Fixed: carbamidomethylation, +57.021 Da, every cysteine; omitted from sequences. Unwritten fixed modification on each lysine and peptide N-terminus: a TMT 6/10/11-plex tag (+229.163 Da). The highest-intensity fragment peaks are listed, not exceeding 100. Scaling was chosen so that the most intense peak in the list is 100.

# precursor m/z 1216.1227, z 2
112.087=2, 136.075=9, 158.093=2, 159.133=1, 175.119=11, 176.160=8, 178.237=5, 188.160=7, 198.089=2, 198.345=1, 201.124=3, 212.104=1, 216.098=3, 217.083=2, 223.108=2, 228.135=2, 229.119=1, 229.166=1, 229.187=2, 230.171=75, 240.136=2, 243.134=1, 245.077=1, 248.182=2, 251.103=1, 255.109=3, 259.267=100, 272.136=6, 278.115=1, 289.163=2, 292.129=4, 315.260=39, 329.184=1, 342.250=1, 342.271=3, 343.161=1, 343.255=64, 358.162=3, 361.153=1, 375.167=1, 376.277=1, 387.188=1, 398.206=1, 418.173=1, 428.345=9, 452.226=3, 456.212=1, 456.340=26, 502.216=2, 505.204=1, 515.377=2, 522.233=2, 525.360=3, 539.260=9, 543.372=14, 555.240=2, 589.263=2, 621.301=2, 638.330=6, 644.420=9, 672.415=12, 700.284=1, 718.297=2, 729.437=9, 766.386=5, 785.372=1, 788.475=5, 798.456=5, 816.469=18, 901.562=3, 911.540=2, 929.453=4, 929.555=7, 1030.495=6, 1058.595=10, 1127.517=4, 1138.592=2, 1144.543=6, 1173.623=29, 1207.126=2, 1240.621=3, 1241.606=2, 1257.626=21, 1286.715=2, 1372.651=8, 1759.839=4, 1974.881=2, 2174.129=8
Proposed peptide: LISEGSLEDINTYQVSYNR as its M+1 isotope 0.90
Modifications: only the fixed ones
Calculated mass: 2429.2277 Da
Explained intensity: 73%
Measured neutral mass: 2430.231 Da (M+1 peak)
Residues whose order the peaks leave open: none
Assigned peaks:
175.119	y1
289.163	y2
452.226	y3
539.260	y4
638.330	y5
766.386	y6
929.453	y7
1030.495	y8
1144.543	y9
1257.626	y10
1372.651	y11
343.255	b1
456.340	b2
543.372	b3
672.415	b4
729.437	b5
816.469	b6
929.555	b7
1058.595	b8
1173.623	b9
1286.715	b10
158.093	y1-17
272.136	y2-17
522.233	y4-17
621.301	y5-17
1127.517	y9-17
525.360	b3-18
798.456	b6-18
911.540	b7-18
315.260	a1
428.345	a2
515.377	a3
644.420	a4
788.475	a6
901.562	a7
198.089	internal NT-18
201.124	internal IS
216.098	internal NT
217.083	internal SE
223.108	internal SY-28
228.135	internal IN
229.119	internal DI
243.134	internal LE
245.077	internal ED
251.103	internal SY
278.115	internal YN
292.129	internal YQ
329.184	internal INT
343.161	internal DIN
358.162	internal LED
387.188	internal ISEG
112.087	Imm-R-17
136.075	Imm-Y
230.171	tag ion

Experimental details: The sample was taken from Bacillus subtilis PY79. Recorded for this sample: strain: PY79; material: mature spores; extract: high pH reversed-phase peptide fraction; fraction: 3. Digestion was done with trypsin. Instrument: Orbitrap Fusion.